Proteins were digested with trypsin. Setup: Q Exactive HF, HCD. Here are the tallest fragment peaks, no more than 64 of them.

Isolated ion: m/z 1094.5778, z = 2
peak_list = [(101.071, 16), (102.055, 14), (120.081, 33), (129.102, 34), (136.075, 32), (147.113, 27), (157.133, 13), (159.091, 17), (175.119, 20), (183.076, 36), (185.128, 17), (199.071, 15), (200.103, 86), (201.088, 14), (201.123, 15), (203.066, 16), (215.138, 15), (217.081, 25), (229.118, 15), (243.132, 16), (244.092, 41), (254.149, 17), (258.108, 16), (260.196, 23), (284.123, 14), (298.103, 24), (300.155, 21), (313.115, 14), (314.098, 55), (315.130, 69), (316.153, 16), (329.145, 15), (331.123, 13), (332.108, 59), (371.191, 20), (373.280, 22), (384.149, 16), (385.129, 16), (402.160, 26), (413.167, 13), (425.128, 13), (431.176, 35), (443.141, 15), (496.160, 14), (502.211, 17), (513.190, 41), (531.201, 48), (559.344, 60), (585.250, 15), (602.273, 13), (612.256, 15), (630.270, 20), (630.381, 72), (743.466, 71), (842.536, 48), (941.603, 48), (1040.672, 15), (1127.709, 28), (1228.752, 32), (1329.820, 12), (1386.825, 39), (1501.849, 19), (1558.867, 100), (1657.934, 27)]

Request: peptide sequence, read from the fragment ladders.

At charge 2+, a precursor m/z of 1094.5778 gives a neutral mass of 2187.141 Da.

y series read C-terminus first; origin at water plus a proton (19.018):
y1 147.113: +128.095 = K
y2 260.196: +113.083 = L/I
y3 373.280: +113.084 = L/I
y 559.344: +186.064 = a gap that could be W, or A + D, or E + G
y 630.381: +71.037 = A
y 743.466: +113.085 = L/I
y 842.536: +99.070 = V
y 941.603: +99.067 = V
y 1040.672: +99.069 = V
y 1127.709: +87.037 = S
y 1228.752: +101.043 = T
y 1386.825: +158.073 = a gap that could be A + S, or G + T
y 1501.849: +115.024 = D
y 1558.867: +57.018 = G
y 1657.934: +99.067 = V
Taking the last y ion from MH+ leaves 530.21 = a gap, left open

b series, read from the N-terminus, starting from a proton (1.007):
b2 200.103: +199.096 = a gap that could be A + Q
b3 315.130: +115.027 = D
b4 402.160: +87.030 = S
b5 531.201: +129.041 = E
b6 630.270: +99.069 = V

These steps get as far as [199.096]DSEVGD[158.073]TSVVVLA[186.064]LLK, leaving the gaps open. Each L may be isoleucine.

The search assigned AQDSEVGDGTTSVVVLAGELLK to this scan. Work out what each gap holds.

AQ weighs 199.096, for the gap of 199.096.
GT weighs 158.069, for the gap of 158.073.
GE weighs 186.064, for the gap of 186.064.
Whole peptide: calculated 2187.127 Da, measured 2187.141.

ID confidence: 90%
Peak identities:
Imm-Q	101.071
Imm-E	102.055
y_1-H2O	129.102
y_1	147.113
internal LA-CO	157.133
b_2-NH3	183.076
internal LA	185.128
internal SE-H2O	199.071
b_2	200.103
internal EV-CO	201.123
internal DS	203.066
internal EL-CO	215.138
internal SE	217.081
internal EV	229.118
internal EL	243.132
internal QD	244.092
internal AGE	258.108
y_2	260.196
b_3-NH3	298.103
internal GEL	300.155
internal QDS-H2O	313.115
internal DSE-H2O	314.098
b_3	315.130
internal VGDG	329.145
internal QDS	331.123
internal DSE	332.108
internal LAGE	371.191
y_3	373.280
b_4-H2O	384.149
b_4	402.160
internal DSEV	431.176
b_5-H2O	513.190
b_5	531.201
y_5	559.344
a_6	602.273
b_6-H2O	612.256
b_6	630.270
y_6	630.381
y_7	743.466
y_8	842.536
y_9	941.603
y_10	1040.672
y_11	1127.709
y_12	1228.752
y_14	1386.825
y_15	1501.849
y_16	1558.867
y_17	1657.934